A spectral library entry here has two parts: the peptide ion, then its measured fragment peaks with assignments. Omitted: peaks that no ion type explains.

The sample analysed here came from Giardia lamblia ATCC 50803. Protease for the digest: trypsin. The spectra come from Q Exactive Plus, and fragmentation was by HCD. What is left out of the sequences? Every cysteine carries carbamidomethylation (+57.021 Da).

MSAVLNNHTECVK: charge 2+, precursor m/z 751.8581
BEGIN PEAKS
104.053/0.30 [M immonium]
110.071/0.15 [H immonium]
129.102/0.67 [y1-H2O]
130.086/0.32 [y1-NH3]
143.118/0.20 [AV-CO internal]
147.113/0.57 [y1]
171.113/0.11 [AV internal]
191.085/0.18 [a2]
201.069/0.24 [b2-H2O]
219.080/0.27 [b2]
240.134/0.12 [SAV-H2O internal]
246.180/0.15 [y2]
258.145/0.26 [SAV internal]
272.106/1.00 [b3-H2O]
290.117/0.96 [b3]
361.191/0.51 [a4]
371.229/0.10 [SAVL internal]
389.185/0.39 [b4]
406.210/0.25 [y3]
501.226/0.11 [y8^2]
535.260/0.12 [y4]
557.769/0.30 [y9^2]
607.307/0.26 [y10^2]
636.304/0.32 [y5]
642.825/0.30 [y11^2]
686.340/0.23 [y12^2]
742.852/0.15 [parent-H2O^2]
743.348/0.20 [parent-NH3^2]
773.364/0.27 [y6]
870.374/0.08 [y7-NH3]
887.406/0.28 [y7]
984.422/0.14 [y8-NH3]
1001.448/0.76 [y8]
1096.512/0.09 [y9-H2O]
1097.507/0.24 [b10]
1114.531/0.86 [y9]
1213.603/0.16 [y10]
END PEAKS
Reliability: very high, 99%

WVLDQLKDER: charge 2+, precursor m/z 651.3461
BEGIN PEAKS
101.071/0.24 [Q immonium]
102.055/0.25 [E immonium]
158.092/0.14 [y1-NH3]
159.091/0.32 [W immonium]
175.119/0.76 [y1]
258.161/0.98 [a2]
286.156/0.44 [b2]
304.162/1.00 [y2]
508.773/0.32 [y8^2]
558.309/0.15 [y9^2]
624.311/0.41 [b5-H2O]
642.835/0.15 [parent-NH3^2]
788.426/0.19 [y6]
903.454/0.28 [y7]
998.532/0.14 [b8]
1016.539/0.70 [y8]
END PEAKS
Reliability: very high, 99%

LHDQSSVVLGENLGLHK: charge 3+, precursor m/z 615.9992
BEGIN PEAKS
129.102/1.00 [y1-H2O]
130.087/0.16 [y1-NH3]
147.113/0.43 [y1]
251.150/0.22 [b2]
284.172/0.23 [y2]
434.235/0.12 [y8^2]
454.277/0.15 [y4]
490.780/0.11 [y9^2]
650.289/0.19 [b6-H2O]
668.296/0.21 [b6]
739.373/0.15 [a7]
749.358/0.38 [b7-H2O]
767.367/0.60 [b7]
866.436/0.45 [b8]
867.464/0.93 [y8]
980.553/0.46 [y9]
1079.627/0.12 [y10]
END PEAKS
Reliability: very high, 99%